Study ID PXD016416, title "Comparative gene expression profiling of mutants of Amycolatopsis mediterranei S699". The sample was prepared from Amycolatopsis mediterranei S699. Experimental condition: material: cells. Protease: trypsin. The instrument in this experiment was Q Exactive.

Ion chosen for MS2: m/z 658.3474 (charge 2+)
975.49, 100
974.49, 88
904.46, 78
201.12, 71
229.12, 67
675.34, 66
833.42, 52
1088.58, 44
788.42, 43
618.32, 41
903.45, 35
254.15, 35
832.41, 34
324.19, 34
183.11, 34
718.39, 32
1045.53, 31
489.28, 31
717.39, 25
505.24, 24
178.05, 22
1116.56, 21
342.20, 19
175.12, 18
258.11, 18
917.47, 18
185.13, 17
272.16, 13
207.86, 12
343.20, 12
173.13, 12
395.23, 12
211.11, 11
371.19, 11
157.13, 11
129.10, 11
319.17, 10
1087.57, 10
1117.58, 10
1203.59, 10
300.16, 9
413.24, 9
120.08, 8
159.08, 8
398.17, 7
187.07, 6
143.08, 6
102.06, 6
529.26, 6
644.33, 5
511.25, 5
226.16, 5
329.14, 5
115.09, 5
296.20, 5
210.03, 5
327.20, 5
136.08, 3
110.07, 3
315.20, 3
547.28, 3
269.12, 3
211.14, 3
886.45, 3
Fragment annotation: 175.12 -> y1, 489.28 -> y5, 618.32 -> y6, 717.39 -> y7, 832.41 -> y8, 903.45 -> y9, 974.49 -> y10, 1087.57 -> y11, 229.12 -> b2, 342.20 -> b3, 413.24 -> b4, 211.11 -> b2-H2O, 324.19 -> b3-H2O, 395.23 -> b4-H2O, 102.06 -> a1, 201.12 -> a2, 258.11 -> int AAD, 371.19 -> int LAAD, 975.49 -> y10 isotope
Interpretation: EVLAADVEGGSLR
Conf.: 99%
Modifications: none | Chemical formula: C55H94N16O21 | Matched intensity: 47% | Backbone bonds with an ion: 8 of 12 | Protein match: AAA ATPase forming ring-shaped complexes (arc, A0A9R0NZF4) | Protein positions: 132-144 | Measured neutral mass: 1314.680 Da